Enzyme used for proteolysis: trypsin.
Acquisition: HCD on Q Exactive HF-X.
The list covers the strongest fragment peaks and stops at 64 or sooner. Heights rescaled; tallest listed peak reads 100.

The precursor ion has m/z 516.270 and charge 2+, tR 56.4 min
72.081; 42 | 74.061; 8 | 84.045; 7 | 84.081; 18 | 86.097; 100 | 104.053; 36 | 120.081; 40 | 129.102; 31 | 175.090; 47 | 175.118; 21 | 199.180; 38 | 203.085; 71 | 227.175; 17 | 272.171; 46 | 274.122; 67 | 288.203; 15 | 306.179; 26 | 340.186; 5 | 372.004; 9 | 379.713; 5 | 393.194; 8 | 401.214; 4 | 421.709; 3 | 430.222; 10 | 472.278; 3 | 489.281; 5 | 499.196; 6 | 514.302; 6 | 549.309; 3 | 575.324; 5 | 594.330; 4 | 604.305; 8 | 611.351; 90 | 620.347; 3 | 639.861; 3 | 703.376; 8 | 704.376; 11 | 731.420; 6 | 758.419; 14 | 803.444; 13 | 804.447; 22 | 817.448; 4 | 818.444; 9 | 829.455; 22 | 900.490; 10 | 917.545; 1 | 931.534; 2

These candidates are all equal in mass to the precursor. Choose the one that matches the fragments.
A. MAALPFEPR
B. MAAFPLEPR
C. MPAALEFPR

Option: B; peptide: MAAFPLEPR. b and y ions with a match: 9 for A, 12 for B and 4 for C.

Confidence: 0.99
Assigned peaks: y1+ (175.118), y2+ (272.171), y3+ (401.214), y4+ (514.302), y5+ (611.351), y5++ (306.179), y6+ (758.419), y6++ (379.713), y7+ (829.455), y8+ (900.490), b2+ (203.085), b3+ (274.122), y5-NH3+ (594.330), a2+ (175.090), int(PLE) (340.186), Imm-E-H2O (84.045), Imm-L/I (86.097), Imm-M (104.053), Imm-F (120.081)